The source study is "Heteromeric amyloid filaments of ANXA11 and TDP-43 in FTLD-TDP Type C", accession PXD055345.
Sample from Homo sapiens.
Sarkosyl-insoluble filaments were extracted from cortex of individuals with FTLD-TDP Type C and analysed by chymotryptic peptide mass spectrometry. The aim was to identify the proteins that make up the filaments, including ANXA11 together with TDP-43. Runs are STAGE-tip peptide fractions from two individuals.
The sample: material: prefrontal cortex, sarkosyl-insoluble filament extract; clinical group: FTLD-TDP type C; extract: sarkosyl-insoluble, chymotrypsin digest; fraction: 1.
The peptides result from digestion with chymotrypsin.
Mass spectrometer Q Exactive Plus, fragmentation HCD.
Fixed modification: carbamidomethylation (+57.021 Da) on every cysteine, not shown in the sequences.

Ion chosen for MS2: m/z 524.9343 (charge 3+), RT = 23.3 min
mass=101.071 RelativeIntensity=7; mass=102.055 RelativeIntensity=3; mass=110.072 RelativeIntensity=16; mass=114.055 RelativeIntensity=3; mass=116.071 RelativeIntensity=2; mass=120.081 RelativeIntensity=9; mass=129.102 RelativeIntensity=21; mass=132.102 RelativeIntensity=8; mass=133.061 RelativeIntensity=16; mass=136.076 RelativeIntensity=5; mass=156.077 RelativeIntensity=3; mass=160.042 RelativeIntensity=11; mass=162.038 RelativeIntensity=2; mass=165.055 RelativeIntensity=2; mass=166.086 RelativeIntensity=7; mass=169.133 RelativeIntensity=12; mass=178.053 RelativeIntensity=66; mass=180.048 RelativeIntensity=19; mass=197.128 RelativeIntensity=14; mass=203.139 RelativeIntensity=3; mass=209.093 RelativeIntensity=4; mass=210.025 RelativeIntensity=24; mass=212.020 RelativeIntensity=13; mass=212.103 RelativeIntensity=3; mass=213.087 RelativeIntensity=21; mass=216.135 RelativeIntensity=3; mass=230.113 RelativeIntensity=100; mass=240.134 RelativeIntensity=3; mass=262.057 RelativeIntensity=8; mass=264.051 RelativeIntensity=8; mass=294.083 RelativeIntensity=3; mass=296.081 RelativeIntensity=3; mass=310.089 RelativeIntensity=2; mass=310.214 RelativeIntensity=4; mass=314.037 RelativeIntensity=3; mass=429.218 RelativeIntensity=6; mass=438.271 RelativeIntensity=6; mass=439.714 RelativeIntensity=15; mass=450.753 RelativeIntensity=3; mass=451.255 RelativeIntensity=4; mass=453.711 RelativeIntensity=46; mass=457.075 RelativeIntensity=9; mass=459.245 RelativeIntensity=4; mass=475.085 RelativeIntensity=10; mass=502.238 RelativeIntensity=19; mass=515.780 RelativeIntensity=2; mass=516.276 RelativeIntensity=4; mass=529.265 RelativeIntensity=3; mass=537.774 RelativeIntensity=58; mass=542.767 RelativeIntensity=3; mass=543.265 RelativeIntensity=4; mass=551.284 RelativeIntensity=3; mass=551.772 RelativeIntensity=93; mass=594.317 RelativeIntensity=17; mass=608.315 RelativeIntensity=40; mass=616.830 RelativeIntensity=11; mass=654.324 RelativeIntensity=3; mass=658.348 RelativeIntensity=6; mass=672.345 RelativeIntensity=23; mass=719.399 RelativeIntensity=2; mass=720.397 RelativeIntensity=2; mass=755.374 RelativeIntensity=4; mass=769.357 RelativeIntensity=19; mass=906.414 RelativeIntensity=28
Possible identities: {"RSANPQDHPVIQPN": 0.99}
PTMs: none | Molecular formula: C66H105N23O22 | Precursor mass error: +0.4 ppm | From protein: Choline dehydrogenase, mitochondrial (CHDH, Q8NE62) | Residues: 438-451 | Taxon: Homo sapiens | Neutral mass: 1571.781 Da
Annotated peaks:
101.071 imm(Q)
110.072 imm(H)
133.061 y1
169.133 internal PV-CO
197.128 internal PV
212.103 y2-H2O
213.087 y2-NH3
230.113 y2
310.214 internal PVI
429.218 b4
438.271 internal PVIQ
453.711 b8^2
502.238 b9^2
542.767 b10-H2O^2
543.265 b10-NH3^2
551.772 b10^2
608.315 b11^2
654.324 b6
672.345 b12^2
769.357 b7
906.414 b8